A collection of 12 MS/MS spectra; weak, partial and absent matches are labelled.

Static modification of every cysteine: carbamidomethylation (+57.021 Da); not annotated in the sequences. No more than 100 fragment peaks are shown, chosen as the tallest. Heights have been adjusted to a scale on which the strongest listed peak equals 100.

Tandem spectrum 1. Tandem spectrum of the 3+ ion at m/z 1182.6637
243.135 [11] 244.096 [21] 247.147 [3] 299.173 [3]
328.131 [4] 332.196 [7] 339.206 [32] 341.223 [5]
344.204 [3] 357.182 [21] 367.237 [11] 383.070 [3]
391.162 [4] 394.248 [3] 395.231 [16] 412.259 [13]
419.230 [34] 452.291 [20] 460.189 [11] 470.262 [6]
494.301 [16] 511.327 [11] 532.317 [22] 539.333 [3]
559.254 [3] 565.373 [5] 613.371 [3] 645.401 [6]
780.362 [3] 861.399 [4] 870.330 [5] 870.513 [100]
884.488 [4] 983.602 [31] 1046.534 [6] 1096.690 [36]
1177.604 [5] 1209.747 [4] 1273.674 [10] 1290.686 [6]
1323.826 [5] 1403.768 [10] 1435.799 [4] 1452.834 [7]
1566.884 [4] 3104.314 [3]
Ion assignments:
y3 332.20
y4 419.23
y5 532.32
y6 645.40
y8 870.51
y9 983.60
y10 1096.69
y11 1209.75
y12 1323.83
y13 1452.83
b3 299.17
b4 412.26
b5 511.33
b10 1177.60
b11 1290.69
b12 1403.77
y13-NH3 1435.80
b4-H2O 394.25
b4-NH3 395.23
b5-NH3 494.30
b9-NH3 1046.53
b11-NH3 1273.67
int(IE) 243.14
int(NE) 244.10
int(VF) 247.15
int(LPQ) 339.21
int(NLI) 341.22
int(INE) 357.18
int(NEF) 391.16
int(ILPQ) 452.29
int(LINE) 470.26
Top candidate: QIGLVFQNYNLINEFSVIENIILPQIISGQK as its M+1 isotope (moderate); else QIGLVFQNYNLIN(+0.98)EFSVIENIILPQIISGQK (very weak)

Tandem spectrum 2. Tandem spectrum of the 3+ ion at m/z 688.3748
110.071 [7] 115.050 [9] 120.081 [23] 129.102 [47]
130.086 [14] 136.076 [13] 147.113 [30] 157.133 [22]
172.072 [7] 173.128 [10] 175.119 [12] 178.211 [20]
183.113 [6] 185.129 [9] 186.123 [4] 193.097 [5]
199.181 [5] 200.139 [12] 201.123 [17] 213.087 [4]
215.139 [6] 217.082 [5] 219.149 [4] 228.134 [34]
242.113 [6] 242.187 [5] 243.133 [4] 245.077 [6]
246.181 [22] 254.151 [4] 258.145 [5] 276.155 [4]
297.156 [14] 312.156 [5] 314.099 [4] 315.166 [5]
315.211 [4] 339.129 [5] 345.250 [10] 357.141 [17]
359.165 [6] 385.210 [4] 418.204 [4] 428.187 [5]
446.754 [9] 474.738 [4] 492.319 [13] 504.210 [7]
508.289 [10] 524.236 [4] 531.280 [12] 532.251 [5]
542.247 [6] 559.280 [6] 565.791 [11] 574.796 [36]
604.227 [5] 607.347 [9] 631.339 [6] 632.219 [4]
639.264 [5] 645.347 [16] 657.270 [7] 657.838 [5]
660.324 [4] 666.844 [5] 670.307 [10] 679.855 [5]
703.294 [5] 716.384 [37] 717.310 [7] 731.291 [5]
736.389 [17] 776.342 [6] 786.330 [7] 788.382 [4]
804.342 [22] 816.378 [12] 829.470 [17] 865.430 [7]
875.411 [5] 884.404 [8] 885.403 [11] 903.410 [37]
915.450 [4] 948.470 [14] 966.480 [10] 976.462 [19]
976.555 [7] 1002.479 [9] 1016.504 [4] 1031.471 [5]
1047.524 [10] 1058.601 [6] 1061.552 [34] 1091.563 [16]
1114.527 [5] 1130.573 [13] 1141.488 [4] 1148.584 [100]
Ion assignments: no ion series assigned
Top candidate: unassigned

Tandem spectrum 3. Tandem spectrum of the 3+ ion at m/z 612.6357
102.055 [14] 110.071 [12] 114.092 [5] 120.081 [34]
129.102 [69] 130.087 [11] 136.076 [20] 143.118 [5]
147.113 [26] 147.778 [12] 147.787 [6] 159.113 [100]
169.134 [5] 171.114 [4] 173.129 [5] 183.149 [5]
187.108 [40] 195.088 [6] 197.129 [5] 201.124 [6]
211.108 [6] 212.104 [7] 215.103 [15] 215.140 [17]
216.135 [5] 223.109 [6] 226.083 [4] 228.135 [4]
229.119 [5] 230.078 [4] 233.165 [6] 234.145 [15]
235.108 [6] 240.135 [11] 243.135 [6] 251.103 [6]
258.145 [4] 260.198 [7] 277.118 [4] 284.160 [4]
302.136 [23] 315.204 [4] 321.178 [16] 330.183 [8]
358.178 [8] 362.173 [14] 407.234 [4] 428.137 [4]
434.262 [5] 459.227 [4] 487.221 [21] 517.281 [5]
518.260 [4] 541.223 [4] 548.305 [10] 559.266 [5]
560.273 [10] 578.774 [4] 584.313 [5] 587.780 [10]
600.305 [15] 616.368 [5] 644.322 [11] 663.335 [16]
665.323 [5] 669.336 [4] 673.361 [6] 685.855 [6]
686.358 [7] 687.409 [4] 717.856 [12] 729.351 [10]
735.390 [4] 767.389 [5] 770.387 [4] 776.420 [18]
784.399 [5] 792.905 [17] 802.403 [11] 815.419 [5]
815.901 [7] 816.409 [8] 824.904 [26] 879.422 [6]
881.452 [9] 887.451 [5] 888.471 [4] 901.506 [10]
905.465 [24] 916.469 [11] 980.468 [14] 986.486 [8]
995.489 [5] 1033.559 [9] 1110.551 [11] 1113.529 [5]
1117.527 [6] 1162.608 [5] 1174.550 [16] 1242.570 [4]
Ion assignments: no ion series assigned
Top candidate: unassigned

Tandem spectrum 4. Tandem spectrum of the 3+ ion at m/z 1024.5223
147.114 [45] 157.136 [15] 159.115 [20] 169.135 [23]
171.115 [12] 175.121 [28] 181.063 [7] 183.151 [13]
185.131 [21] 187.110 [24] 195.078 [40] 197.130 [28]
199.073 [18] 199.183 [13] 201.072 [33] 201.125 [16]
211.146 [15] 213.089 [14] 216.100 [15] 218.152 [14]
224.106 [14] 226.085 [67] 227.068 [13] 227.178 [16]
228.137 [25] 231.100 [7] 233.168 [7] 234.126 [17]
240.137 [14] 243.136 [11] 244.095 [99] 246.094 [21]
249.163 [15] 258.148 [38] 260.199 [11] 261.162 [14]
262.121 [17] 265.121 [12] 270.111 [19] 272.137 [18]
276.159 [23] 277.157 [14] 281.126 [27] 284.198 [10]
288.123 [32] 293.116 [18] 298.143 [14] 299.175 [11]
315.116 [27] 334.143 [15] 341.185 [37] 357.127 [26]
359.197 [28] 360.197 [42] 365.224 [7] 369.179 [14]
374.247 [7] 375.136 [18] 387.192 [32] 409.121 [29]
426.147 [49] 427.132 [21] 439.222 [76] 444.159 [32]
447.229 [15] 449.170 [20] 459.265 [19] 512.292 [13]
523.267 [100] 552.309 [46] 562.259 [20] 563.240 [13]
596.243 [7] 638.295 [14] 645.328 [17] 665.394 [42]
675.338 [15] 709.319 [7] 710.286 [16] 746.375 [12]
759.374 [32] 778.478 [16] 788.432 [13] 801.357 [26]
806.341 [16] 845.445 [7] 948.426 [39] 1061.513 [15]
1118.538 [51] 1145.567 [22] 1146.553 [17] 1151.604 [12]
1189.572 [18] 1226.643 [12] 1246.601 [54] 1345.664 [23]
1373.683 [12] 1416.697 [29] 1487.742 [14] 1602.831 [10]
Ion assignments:
y1 175.12
y3 360.20
y4 523.27
y5 638.30
y6 801.36
y7 948.43
y8 1061.51
y9 1118.54
y10 1189.57
y11 1246.60
y12 1345.66
y13 1416.70
y15 1602.83
b2 231.10
b3 288.12
b4 387.19
b7 746.38
b8 845.45
b11 1146.55
y2-NH3 272.14
b2-H2O 213.09
b3-H2O 270.11
b4-H2O 369.18
a4 359.20
int(AVG) 228.14
int(TGV-H2O) 240.14
int(TGV) 258.15
int(AVGA) 299.18
int(VPVY) 459.27
int(PVYVAD) 645.33
Top candidate: ETGVPVYVADN(+0.98)PLLSVAVGAGLFYDYANR (weak); else ETGVPVYVADNPLLSVAVGAGLFYDYANR as its M+1 isotope (weak)

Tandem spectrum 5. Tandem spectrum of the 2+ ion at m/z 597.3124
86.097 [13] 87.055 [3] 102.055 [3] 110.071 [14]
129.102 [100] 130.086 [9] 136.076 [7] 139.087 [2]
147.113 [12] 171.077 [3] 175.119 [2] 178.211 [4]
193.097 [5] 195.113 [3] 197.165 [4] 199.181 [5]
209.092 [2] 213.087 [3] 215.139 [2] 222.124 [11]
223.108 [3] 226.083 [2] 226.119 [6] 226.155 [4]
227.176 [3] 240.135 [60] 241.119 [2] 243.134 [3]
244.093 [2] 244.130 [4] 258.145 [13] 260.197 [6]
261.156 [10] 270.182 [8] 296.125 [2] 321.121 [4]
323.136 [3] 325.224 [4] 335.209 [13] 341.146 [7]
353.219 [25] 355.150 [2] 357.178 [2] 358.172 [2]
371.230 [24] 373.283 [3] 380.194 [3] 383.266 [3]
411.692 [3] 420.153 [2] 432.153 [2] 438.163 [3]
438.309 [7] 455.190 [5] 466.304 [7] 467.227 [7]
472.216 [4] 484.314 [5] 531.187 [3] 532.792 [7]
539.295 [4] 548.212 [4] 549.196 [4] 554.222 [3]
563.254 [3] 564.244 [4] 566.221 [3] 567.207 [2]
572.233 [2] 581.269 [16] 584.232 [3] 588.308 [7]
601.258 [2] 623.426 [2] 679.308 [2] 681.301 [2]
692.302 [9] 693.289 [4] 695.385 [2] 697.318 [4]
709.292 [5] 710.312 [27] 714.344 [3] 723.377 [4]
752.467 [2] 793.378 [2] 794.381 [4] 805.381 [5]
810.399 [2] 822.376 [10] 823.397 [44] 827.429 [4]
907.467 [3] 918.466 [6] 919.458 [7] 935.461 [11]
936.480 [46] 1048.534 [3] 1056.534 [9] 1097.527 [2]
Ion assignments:
y1 175.12
y4 581.27
y5 710.31
y6 823.40
y8++ 532.79
b2 243.13
b3 371.23
b4 484.31
y4-H2O 563.25
y4-NH3 564.24
y5-H2O 692.30
y5-NH3 693.29
y6-H2O 805.38
b3-H2O 353.22
b4-H2O 466.30
a1 102.06
a2 215.14
p-H2O++ 588.31
Imm-L/I 86.10
Imm-N 87.06
Imm-Y 136.08
Top candidate: EIKLEQ(+0.98)NYR (weak); else EIKLEQN(+0.98)YR (very weak)

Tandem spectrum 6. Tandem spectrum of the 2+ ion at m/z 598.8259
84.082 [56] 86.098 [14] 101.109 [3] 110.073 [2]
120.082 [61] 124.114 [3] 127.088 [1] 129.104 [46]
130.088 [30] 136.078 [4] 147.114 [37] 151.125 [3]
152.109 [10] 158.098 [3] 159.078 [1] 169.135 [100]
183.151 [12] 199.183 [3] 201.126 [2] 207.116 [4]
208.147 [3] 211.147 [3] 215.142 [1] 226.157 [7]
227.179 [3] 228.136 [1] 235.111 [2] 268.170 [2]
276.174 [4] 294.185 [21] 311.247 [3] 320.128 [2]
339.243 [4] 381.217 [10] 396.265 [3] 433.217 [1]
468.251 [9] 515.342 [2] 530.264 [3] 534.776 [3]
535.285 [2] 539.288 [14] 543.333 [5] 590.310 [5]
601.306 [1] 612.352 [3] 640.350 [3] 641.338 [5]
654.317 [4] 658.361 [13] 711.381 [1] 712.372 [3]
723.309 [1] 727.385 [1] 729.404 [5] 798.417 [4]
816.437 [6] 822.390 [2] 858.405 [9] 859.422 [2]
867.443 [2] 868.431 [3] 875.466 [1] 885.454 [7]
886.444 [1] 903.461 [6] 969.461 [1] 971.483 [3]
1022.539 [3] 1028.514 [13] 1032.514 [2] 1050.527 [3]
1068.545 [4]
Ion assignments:
y1 147.11
y2 294.19
y3 381.22
y7 885.45
b2 215.14
b7 816.44
b8 903.46
b9 1050.53
y1-H2O 129.10
y1-NH3 130.09
y2-H2O 276.17
y7-H2O 867.44
y7-NH3 868.43
y9-H2O++ 539.29
b7-H2O 798.42
b9-H2O 1032.51
a8 875.47
a9 1022.54
p-NH3++ 590.31
Imm-K-NH3 84.08
Imm-L/I 86.10
Imm-K 101.11
Imm-F 120.08
y7 13C 886.44
Top candidate: TLPIIM(+15.99)MSFK (moderate); else TLPIIMM(+15.99)SFK (very weak)

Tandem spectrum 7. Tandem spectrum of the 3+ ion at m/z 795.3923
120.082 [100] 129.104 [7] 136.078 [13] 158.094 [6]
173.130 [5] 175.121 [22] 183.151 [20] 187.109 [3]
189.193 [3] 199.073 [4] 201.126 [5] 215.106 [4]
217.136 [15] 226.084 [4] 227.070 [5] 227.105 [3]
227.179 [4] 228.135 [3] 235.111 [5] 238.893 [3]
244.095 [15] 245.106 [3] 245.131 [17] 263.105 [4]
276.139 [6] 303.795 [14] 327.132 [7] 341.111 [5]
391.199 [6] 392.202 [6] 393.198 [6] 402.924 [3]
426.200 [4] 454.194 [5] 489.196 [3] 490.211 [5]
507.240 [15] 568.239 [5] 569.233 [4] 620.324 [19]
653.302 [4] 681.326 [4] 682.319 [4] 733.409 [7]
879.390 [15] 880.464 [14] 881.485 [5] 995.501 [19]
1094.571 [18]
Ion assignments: no ion series assigned
Top candidate: none found

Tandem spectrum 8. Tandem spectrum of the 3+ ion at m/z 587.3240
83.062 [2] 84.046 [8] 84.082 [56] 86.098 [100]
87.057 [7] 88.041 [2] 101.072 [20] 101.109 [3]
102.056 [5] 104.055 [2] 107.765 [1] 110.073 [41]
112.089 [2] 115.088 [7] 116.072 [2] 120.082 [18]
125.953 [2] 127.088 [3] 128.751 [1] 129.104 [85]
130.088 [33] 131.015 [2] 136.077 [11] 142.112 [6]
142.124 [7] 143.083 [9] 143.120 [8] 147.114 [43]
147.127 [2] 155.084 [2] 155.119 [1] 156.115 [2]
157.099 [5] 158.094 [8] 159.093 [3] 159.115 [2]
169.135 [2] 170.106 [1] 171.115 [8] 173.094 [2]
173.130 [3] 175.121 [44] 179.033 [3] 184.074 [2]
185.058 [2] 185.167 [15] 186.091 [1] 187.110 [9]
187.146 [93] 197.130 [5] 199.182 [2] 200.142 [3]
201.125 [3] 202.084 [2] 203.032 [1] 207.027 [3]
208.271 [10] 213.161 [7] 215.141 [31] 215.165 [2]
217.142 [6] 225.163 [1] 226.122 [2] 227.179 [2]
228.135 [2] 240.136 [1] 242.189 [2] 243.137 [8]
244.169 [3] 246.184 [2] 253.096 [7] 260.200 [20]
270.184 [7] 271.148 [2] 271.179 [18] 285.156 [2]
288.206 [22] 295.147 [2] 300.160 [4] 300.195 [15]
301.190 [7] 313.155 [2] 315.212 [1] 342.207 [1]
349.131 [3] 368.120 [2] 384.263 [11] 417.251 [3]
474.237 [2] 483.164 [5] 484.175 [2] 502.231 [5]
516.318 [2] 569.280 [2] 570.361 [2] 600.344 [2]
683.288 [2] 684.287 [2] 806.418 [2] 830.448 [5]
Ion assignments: no ion series assigned
Top candidate: no reliable match

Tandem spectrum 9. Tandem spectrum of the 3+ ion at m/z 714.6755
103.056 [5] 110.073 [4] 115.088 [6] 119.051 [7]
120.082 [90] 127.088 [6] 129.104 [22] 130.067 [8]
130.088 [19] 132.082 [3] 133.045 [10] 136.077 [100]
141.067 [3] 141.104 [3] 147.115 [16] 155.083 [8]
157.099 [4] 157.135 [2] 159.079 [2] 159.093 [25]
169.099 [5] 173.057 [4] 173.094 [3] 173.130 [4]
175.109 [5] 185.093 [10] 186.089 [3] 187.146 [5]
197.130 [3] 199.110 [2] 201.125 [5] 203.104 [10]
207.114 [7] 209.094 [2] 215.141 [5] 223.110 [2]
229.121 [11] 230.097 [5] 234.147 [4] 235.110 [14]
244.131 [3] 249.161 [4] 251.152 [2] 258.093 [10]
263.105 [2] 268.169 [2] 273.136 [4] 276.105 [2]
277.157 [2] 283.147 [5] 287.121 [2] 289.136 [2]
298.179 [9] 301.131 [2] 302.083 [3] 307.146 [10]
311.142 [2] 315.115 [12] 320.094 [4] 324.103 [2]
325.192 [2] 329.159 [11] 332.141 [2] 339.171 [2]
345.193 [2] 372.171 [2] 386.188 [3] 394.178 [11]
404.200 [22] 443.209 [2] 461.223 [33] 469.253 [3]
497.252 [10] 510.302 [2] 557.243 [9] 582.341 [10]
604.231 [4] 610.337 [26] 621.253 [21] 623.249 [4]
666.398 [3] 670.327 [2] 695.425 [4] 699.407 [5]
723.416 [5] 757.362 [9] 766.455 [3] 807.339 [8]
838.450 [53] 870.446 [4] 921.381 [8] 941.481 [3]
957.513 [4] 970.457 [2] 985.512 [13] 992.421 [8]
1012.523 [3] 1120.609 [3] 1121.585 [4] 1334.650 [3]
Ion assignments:
y1 147.12
y2 307.15
y3 404.20
y4 461.22
y5 621.25
y6 807.34
y7 921.38
y8 992.42
b2 173.06
b3 329.16
b5 497.25
b6 610.34
b7 723.42
b8 838.45
b9 985.51
y1-H2O 129.10
y1-NH3 130.09
y2-H2O 289.14
y3-H2O 386.19
y4-H2O 443.21
y5-NH3 604.23
a5 469.25
a6 582.34
a7 695.43
a9 957.51
int(GP-CO) 127.09
int(PA-CO) 141.10
int(GP) 155.08
int(PA) 169.10
int(AN) 186.09
int(ID-CO) 201.13
int(YA-CO) 207.11
int(ID) 229.12
int(PC-CO) 230.10
int(YA) 235.11
int(PC) 258.09
int(DF) 263.11
int(NW-CO) 273.14
int(FY-CO) 283.15
int(NW) 301.13
int(FY) 311.14
int(CGP) 315.12
int(ANW) 372.17
int(PAIID) 510.30
Imm-F 120.08
Imm-C(cam) 133.05
Imm-Y 136.08
Imm-W 159.09
Top candidate: GDRPAIIDFYANWCGPCK as its M+2 isotope (very strong)
Chemical formula: C95H138N26O27S2

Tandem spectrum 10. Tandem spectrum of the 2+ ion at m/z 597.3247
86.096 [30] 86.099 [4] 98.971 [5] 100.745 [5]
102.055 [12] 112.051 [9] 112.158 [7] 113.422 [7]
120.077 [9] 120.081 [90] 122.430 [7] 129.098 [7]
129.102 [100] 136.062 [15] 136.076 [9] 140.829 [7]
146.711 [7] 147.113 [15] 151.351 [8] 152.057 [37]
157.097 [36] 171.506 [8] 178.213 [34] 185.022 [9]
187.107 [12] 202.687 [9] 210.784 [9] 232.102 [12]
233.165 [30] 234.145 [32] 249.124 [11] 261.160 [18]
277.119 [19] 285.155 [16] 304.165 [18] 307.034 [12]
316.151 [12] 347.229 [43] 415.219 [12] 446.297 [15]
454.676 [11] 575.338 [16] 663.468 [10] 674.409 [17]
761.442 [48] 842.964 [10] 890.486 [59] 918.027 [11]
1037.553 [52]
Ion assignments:
y1 147.11
y2 234.15
y3 347.23
y4 446.30
y5 575.34
y6 674.41
y7 761.44
y8 890.49
y9 1037.55
y1-H2O 129.10
int(SV) 187.11
int(FE-CO) 249.12
int(FE) 277.12
int(ESV) 316.15
int(SVEV) 415.22
Imm-L/I 86.10
Imm-E 102.06
Imm-F 120.08
Top candidate: (+42.01)-LFESVEVLSK as its M+1 isotope (strong)
Chemical formula: C55H89N11O18

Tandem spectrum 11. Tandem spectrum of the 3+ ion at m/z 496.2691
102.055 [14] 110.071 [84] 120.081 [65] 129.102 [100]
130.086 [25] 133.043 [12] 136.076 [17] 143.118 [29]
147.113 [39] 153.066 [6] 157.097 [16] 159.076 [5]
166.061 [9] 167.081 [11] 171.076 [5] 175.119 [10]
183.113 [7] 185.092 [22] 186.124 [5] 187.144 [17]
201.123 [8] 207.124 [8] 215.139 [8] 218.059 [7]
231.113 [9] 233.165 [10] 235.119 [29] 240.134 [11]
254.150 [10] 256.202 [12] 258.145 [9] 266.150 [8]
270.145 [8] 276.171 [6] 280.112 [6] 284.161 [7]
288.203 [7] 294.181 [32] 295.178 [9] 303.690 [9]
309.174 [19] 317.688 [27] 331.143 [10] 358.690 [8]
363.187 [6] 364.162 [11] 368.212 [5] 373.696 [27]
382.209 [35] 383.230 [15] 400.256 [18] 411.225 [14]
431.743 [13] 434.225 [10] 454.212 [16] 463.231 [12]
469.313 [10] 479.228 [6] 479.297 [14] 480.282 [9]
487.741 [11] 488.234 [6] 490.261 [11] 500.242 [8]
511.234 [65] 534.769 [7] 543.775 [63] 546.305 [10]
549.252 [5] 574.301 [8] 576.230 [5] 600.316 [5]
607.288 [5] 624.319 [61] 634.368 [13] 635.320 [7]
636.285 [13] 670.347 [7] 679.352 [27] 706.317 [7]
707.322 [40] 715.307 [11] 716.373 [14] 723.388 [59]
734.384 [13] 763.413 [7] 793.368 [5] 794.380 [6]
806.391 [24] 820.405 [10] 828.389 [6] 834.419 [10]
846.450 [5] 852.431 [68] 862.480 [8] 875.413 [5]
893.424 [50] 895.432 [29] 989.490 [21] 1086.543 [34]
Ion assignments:
y1 147.11
y2 294.18
y3 454.21
y4 511.23
y5 624.32
y6 723.39
y7 852.43
y8 989.49
y9 1086.54
y9++ 543.78
y10++ 600.32
y11+++ 434.23
y12++ 679.35
b2 186.12
b4 400.26
b6 634.37
b6++ 317.69
b7 763.41
b7++ 382.21
b8 862.48
b8++ 431.74
b12++ 670.35
y1-H2O 129.10
y1-NH3 130.09
y2-H2O 276.17
y5-NH3 607.29
y7-H2O 834.42
y9-H2O++ 534.77
b3-NH3 270.15
b4-NH3 383.23
b5-H2O 479.30
b5-NH3 480.28
b6-NH3++ 309.17
b7-NH3++ 373.70
p-NH3+++ 490.26
int(GT) 159.08
int(TL-CO) 187.14
int(PH-CO) 207.12
int(TL) 215.14
int(GC) 218.06
int(PH) 235.12
int(IGC) 331.14
int(PHE) 364.16
int(PHEV) 463.23
Imm-E 102.06
Imm-H 110.07
Imm-F 120.08
Imm-C(cam) 133.04
Top candidate: KGTLPHEVIGCFK as its M+1 isotope (very strong)
Chemical formula: C67H108N18O18S

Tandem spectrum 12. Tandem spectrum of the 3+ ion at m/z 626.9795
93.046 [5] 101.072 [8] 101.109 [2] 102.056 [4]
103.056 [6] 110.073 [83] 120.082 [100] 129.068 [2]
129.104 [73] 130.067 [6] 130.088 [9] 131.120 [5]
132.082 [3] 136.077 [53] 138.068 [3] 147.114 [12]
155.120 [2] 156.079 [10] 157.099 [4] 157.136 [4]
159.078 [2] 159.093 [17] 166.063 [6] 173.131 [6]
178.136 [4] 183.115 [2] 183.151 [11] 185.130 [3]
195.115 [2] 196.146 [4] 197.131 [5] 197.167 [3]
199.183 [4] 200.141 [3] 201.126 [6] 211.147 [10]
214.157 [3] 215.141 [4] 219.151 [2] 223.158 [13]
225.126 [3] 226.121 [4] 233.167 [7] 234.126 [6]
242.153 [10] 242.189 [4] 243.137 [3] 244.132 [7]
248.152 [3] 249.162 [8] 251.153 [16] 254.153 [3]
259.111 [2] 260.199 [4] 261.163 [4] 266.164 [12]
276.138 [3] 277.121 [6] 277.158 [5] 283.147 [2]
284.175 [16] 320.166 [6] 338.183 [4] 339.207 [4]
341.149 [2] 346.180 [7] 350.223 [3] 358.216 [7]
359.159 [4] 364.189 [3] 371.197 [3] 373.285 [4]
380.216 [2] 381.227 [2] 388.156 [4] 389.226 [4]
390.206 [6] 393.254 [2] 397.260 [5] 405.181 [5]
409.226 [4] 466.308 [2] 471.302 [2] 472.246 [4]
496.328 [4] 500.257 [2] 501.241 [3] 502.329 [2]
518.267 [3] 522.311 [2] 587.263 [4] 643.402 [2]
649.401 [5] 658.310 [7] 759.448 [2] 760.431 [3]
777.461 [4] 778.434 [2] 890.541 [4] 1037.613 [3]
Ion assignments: no ion series assigned
Top candidate: none found

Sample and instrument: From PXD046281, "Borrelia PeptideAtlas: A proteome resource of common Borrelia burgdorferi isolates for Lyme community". The sample was sourced from Borreliella burgdorferi.